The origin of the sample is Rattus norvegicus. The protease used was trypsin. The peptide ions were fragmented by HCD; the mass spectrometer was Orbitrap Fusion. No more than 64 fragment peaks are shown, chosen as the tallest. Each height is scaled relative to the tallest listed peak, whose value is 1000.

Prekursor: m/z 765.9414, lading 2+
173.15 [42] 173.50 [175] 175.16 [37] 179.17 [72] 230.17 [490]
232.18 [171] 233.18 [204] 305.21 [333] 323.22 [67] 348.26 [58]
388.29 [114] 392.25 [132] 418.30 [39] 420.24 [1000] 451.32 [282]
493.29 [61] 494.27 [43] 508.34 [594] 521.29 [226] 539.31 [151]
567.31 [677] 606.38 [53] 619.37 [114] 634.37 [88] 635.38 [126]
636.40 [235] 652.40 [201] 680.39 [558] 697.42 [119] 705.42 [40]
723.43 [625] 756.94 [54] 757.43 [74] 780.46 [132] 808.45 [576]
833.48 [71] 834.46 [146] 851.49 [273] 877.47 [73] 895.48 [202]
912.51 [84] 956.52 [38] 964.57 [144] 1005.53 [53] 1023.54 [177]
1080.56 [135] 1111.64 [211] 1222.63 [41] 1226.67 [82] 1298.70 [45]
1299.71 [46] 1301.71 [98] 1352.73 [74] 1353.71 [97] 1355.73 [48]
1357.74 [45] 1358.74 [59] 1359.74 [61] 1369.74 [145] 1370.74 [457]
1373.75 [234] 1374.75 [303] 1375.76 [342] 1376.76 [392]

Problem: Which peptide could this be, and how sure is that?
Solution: (+304.21)-DFLQSQGK(+304.21) (very high, 99%)

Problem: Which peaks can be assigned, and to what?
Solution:
b1	420.24
b2	567.31
y4	723.43
y2	508.34
b4	808.45
b3	680.39
cleaved tag	305.21
y1	451.32
y5	851.49
y3	636.40
y7	1111.64
b5	895.48
a3	652.40
b6	1023.54
a2	539.31
y5-17	834.46
y6	964.57
b7	1080.56
a1	392.25
a4	780.46
y3-17	619.37
p-17^2+	757.43
b5-18	877.47
y5-18	833.48
p-18^2+	756.94
b6-18	1005.53
y4-18	705.42